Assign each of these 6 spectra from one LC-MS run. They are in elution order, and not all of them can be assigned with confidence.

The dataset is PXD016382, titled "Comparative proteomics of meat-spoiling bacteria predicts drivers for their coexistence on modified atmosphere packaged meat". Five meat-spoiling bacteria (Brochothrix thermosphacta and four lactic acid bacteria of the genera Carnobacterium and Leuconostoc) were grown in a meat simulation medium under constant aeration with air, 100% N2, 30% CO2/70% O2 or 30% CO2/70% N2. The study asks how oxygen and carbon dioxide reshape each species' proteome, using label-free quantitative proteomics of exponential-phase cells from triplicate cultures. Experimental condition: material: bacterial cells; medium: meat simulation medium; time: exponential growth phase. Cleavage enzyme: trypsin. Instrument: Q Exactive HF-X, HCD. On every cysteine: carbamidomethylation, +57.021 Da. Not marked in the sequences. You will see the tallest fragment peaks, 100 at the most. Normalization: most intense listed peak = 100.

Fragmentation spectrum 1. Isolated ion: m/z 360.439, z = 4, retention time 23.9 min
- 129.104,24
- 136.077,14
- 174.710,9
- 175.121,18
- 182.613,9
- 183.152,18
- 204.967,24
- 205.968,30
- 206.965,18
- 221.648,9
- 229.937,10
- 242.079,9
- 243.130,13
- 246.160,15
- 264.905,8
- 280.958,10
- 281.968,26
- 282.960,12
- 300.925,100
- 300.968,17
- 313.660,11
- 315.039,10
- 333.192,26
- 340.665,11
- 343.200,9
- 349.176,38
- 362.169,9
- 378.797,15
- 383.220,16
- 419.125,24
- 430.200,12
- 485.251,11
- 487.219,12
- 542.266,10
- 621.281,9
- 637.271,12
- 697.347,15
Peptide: DGKETPLANEHAR at M+1 - 99%
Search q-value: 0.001
Neutral mass: 1437.727 Da (M+1 peak)
Fragment assignments:
y(6)++ 349.18
y(1)+ 175.12
y(3)+ 383.22
y(2)+ 246.16
y(6)+ 697.35
b(4)+ 430.20
y(6)-NH3++ 340.67
y(5)++ 313.66

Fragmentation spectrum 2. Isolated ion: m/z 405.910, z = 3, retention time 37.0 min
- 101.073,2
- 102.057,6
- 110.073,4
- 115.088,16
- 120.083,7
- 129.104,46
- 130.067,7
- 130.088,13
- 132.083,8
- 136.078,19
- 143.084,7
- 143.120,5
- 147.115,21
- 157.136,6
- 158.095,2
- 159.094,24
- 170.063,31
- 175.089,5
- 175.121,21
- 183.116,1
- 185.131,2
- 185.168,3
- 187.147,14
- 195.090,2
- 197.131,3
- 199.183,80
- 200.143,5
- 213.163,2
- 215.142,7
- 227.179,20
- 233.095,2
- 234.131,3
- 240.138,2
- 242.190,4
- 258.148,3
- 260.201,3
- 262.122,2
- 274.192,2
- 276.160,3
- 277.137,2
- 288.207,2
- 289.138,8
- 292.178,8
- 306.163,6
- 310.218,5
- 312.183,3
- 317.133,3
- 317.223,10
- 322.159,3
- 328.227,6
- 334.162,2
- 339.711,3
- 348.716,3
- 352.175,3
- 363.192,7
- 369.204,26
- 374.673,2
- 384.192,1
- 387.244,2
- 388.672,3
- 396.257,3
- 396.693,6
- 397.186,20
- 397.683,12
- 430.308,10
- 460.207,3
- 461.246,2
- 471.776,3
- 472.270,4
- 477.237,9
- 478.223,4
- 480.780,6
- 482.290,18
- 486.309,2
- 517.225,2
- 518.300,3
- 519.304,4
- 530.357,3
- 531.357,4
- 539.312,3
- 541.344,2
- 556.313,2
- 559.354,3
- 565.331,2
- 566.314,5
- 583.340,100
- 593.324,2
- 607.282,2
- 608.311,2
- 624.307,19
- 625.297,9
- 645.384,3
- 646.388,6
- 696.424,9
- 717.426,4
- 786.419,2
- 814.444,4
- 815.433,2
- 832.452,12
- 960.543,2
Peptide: AAIKN[Deamidated]GTELGLK - 90%
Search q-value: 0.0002
Neutral mass: 1214.708 Da
Fragment assignments:
y(1)-H2O+ 129.10
y(1)+ 147.12
a(2)+ 115.09
y(1)-NH3+ 130.09
y(8)+ 832.45
y(3)+ 317.22
y(4)+ 430.31
b(2)+ 143.08
y(9)++ 480.78
Imm-E 102.06
y(7)+ 717.43
y(8)-H2O+ 814.44
y(9)-NH3++ 472.27
y(2)-H2O+ 242.19
y(2)+ 260.20
y(5)+ 559.35
y(9)-H2O++ 471.78
y(5)-H2O+ 541.34
y(9)+ 960.54
y(8)-NH3+ 815.43
b(6)+ 556.31

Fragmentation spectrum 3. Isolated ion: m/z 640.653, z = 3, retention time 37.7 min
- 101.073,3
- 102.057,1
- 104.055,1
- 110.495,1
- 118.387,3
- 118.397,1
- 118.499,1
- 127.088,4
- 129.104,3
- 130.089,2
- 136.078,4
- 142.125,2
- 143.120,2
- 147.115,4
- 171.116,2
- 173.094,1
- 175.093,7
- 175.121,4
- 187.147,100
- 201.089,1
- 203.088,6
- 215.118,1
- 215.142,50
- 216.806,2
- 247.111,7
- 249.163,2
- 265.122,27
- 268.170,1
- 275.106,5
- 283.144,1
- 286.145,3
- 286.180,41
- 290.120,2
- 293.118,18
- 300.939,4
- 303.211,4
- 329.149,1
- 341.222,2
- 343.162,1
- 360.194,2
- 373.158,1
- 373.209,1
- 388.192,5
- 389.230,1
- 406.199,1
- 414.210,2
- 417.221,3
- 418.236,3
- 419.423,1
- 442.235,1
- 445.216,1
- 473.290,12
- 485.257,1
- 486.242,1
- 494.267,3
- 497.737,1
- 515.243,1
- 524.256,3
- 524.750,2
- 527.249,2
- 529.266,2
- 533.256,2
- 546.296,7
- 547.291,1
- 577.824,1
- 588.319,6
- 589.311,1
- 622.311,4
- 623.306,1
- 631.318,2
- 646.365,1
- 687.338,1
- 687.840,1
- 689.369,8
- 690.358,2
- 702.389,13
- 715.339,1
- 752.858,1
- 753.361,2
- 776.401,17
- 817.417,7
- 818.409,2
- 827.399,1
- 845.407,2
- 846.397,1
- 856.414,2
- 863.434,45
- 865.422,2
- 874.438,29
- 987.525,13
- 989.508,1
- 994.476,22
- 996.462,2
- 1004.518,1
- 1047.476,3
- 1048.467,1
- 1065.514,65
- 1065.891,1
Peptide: AETLMLQTNTTHATCAR at M+1 - 25%
Neutral mass: 1918.937 Da (M+1 peak)
Fragment assignments:
y(1)+ 175.12
Imm-Q 101.07
y(13)++ isotope 753.36
Imm-M 104.06
a(2)+ 173.09
b(2)+ 201.09
y(13)++ 752.86
y(6)+ 715.34
y(12)++ isotope 687.84
Imm-E 102.06
y(12)++ 687.34

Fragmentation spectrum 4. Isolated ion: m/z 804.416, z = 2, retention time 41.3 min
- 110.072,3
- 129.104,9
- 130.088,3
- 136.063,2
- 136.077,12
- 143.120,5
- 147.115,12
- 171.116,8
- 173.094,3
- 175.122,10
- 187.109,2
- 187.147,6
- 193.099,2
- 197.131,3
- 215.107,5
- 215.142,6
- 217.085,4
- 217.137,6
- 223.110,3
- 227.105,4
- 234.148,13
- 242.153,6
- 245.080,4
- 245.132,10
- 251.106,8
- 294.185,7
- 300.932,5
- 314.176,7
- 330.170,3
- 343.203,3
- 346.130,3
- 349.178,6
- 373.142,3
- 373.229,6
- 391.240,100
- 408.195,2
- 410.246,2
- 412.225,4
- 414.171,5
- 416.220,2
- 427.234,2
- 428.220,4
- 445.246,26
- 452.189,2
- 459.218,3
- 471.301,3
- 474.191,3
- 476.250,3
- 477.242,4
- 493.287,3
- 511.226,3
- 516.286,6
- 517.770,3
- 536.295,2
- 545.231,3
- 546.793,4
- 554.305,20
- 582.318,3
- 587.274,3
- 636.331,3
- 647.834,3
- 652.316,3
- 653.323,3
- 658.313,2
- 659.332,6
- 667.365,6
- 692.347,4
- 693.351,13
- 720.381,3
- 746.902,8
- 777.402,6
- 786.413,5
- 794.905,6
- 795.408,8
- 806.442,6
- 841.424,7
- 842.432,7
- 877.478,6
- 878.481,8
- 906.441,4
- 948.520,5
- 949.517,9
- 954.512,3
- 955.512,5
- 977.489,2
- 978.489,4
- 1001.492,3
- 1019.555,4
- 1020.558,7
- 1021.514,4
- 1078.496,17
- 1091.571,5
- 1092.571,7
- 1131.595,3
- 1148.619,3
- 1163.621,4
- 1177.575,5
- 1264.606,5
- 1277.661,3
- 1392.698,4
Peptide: GTDGLAHISELAHER at M+2 - 40% / DVVYIEAEESAARR - 15%
Neutral mass: 1606.817 Da (M+2 peak)
Fragment assignments for the first candidate:
y(1)+ 175.12
prec-NH3++ isotope 795.41
y(7)+ isotope 842.43
y(7)+ 841.42
y(9)+ isotope 1092.57
prec-NH3++ 794.91
y(8)+ isotope 955.51
y(9)+ 1091.57
b(7)+ isotope 653.32
b(7)+ 652.32
Imm-H 110.07
y(8)+ 954.51

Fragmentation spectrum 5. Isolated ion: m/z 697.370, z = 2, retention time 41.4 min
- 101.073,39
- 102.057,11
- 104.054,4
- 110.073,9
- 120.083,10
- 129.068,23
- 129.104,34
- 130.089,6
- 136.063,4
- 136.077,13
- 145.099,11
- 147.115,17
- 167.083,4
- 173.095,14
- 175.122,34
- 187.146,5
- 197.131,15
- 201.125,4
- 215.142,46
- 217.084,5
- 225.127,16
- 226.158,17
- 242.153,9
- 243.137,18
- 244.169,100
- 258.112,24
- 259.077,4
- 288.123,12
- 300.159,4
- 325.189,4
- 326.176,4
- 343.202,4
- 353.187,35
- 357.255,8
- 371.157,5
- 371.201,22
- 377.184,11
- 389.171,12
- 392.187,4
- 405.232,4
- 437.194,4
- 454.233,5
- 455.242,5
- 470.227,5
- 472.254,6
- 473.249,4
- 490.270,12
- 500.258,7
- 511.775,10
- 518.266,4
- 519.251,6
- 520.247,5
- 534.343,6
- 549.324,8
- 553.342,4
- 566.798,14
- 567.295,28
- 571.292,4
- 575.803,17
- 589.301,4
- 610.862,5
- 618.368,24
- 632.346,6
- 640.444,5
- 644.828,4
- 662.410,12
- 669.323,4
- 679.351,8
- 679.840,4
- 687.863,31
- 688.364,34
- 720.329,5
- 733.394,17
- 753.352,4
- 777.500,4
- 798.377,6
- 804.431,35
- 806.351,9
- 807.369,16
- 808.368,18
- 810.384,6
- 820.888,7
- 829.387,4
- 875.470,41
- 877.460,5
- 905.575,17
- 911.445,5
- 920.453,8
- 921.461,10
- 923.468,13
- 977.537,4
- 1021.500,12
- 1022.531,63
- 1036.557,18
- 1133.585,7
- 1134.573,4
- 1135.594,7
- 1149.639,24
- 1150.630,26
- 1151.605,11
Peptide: ELQFAADKLSDR at M+1 - 99%
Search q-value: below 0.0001
Neutral mass: 1392.725 Da (M+1 peak)
Fragment assignments:
y(9)+ 1022.53
a(2)+ 215.14
y(8)+ 875.47
Imm-Q 101.07
y(7)+ 804.43
b(3)-H2O+ 353.19
y(1)+ 175.12
prec-NH3++ 688.36
prec-H2O++ 687.86
y(10)-NH3++ 567.30
y(5)+ 618.37
int AAD 258.11
b(3)+ 371.20
b(2)+ 243.14
y(10)++ 575.80
y(6)+ 733.39
b(2)-H2O+ 225.13
y(10)-H2O++ 566.80
y(4)+ 490.27
y(3)+ 377.18
a(1)+ 102.06
y(9)++ 511.78
Imm-F 120.08
b(4)-H2O+ 500.26
y(10)-NH3+ 1133.59
y(11)++ 632.35
y(4)-H2O+ 472.25
a(3)+ 343.20
y(4)-NH3+ 473.25
b(5)+ 589.30
b(4)+ 518.27
b(5)-H2O+ 571.29

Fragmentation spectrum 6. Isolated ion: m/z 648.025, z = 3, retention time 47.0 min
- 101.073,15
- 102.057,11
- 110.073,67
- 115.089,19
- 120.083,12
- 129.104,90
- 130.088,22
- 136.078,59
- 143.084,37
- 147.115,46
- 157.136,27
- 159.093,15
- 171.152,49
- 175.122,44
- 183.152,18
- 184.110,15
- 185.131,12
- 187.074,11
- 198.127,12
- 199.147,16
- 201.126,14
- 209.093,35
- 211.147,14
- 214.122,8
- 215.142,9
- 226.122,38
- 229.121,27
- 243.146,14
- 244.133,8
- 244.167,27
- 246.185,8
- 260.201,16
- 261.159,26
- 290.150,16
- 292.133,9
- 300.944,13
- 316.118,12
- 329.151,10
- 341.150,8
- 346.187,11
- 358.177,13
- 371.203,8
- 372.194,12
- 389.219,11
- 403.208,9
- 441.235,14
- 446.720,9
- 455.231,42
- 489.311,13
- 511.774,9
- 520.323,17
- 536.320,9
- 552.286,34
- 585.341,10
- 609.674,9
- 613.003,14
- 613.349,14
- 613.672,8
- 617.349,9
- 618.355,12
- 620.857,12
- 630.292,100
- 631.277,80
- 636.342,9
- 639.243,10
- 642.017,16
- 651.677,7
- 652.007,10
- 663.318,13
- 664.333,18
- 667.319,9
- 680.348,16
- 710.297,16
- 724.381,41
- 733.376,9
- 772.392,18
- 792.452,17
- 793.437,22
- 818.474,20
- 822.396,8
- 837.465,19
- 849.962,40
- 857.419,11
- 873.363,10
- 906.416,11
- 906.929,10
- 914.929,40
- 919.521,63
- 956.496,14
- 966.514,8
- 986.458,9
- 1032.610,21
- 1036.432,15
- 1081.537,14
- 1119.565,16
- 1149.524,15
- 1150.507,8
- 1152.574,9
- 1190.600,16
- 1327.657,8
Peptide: NKDTIEAHITSLETQIK at M+1 - 99%
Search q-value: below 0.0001
Neutral mass: 1941.053 Da (M+1 peak)
Fragment assignments:
y(1)-H2O+ 129.10
Imm-H 110.07
y(8)+ 919.52
y(1)+ 147.12
b(8)++ 455.23
y(15)++ 849.96
b(2)-NH3+ 226.12
y(1)-NH3+ 130.09
y(9)+ 1032.61
y(7)+ 818.47
b(7)+ 772.39
y(14)++ 792.45
y(2)+ 260.20
prec-NH3+++ 642.02
Imm-Q 101.07
b(2)+ 243.15
y(4)+ 489.31
b(3)+ 358.18
y(11)++ 620.86
y(5)+ 618.36
Imm-E 102.06
y(10)++ 585.34
b(8)-NH3++ 446.72
b(9)++ 511.77
y(16)+++ 609.67
b(3)-NH3+ 341.15